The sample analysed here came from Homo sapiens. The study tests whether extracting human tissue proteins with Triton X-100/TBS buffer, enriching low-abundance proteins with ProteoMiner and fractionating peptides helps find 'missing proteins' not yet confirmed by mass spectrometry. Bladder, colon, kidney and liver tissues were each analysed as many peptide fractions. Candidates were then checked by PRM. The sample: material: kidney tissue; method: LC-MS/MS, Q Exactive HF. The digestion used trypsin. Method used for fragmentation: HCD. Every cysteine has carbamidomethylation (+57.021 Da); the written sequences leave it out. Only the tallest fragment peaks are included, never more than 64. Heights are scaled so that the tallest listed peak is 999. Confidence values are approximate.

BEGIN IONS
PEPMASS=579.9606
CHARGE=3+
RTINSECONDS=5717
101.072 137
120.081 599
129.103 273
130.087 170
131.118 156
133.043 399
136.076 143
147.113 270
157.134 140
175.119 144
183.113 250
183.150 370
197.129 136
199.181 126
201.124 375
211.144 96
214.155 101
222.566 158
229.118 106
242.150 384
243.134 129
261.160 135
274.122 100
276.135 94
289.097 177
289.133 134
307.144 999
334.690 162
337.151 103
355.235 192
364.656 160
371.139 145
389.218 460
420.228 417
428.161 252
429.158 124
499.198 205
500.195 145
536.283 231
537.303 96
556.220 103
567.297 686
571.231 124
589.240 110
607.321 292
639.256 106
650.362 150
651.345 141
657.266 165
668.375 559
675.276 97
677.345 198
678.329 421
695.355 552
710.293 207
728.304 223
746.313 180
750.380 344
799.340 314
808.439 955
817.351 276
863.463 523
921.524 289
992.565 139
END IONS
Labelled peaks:
101.072  Imm-Q
120.081  Imm-F
129.103  y1-H2O
130.087  y1-NH3
133.043  Imm-C(cam)
147.113  y1
201.124  a2
214.155  int(LQ-CO)
229.118  b2
242.150  int(LQ)
261.160  int(FL)
274.122  int(LC)
276.135  int(QF)
289.097  int(CGA)
289.133  y2-H2O
307.144  y2
355.235  int(ILQ)
371.139  b3-H2O
389.218  int(LQF)
420.228  y3
428.161  b4-H2O
499.198  b5-H2O
556.220  b6-H2O
567.297  y4
657.266  b7-H2O
675.276  b7
678.329  y5-NH3
695.355  y5
728.304  b8-H2O
746.313  b8
799.340  b9-H2O
808.439  y6
817.351  b9
921.524  y7
992.565  y8
Likeliest peptide: EVCGAGTAAILQFLCK - near certain, 99%
Modified residues: only the fixed ones | Molecular formula: C75H124N20O23S2 | Mass error: +0.6 ppm | Intensity explained: 65% | Bonds covered: 10 of 15 | Source protein: E3 ubiquitin-protein ligase LRSAM1 (LRSAM1, Q6UWE0) | Residues: 191-206 | Order not shown by the fragments: E1-V2, C3-T7